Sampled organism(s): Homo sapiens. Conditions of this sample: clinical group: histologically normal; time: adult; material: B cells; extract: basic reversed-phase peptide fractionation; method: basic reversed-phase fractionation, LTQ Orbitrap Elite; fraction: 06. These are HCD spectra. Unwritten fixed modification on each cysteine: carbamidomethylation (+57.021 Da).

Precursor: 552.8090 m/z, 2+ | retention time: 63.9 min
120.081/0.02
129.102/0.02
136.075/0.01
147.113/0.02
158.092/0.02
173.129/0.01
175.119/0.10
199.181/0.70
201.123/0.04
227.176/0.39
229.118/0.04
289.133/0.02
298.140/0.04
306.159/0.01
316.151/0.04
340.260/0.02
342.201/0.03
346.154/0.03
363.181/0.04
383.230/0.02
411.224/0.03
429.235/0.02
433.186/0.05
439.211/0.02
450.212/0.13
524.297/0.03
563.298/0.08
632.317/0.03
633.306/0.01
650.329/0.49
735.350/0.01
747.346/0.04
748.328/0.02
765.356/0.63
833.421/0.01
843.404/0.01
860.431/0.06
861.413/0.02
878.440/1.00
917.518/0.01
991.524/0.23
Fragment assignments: 175.119 y1 +R; 306.159 y2 +M; 363.181 y3 +G; 450.212 y4 +S; 563.298 y5 +L; 650.329 y6 +S; 765.356 y7 +D; 878.440 y8 +L; 991.524 y9 +L; 227.176 b2 +IL; 340.260 b3 +L; 158.092 y1-17; 289.133 y2-17; 346.154 y3-17; 433.186 y4-17; 632.317 y6-18; 633.306 y6-17; 747.346 y7-18; 748.328 y7-17; 860.431 y8-18; 861.413 y8-17; 199.181 a2; 173.129 SL-28 internal; 201.123 SL internal; 229.118 LD internal; 298.140 LDS-18 internal; 316.151 LDS internal; 342.201 LLD internal; 429.235 LLDS internal
Shortlist:
* ILLDSLSGMR [99%]
Theoretical neutral mass: 1103.6009 Da
Precursor mass error: +2.3 ppm
Bonds covered: 9 of 9
From protein: Deubiquitinating protein VCPIP1 (VCPIP1, Q96JH7)
Protein's organism: Homo sapiens
Precursor neutral mass: 1103.603 Da